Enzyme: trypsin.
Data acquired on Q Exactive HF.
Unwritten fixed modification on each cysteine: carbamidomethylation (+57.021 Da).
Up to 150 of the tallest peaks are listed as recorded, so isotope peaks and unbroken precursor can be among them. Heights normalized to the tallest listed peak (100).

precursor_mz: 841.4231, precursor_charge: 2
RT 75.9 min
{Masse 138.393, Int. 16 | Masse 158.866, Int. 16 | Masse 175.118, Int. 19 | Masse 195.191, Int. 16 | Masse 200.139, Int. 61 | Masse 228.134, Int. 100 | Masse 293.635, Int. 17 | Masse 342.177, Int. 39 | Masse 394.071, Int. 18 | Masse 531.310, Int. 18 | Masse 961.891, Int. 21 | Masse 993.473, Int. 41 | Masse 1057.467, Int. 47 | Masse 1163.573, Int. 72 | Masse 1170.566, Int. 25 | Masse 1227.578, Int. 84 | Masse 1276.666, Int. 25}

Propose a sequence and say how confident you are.
NLNIGLSYM[Oxidation]EGWLR (99%)

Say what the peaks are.
  175.118 y1
  200.139 a2
  228.134 b2
  342.177 b3
  531.310 y4
  993.473 y8-CH4SO
  1057.467 y8
  1170.566 y9
  1227.578 y10
  1276.666 y11-CH4SO

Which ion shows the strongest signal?
The peak at m/z 228.134 is b2: the first 2 residues (NL), charge 1+.

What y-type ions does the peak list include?
y1, y4, y8, y9 and y10.

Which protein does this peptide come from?
Malate synthase (ASPBRDRAFT_46355, A0A1L9UBU2), residues 423 to 436.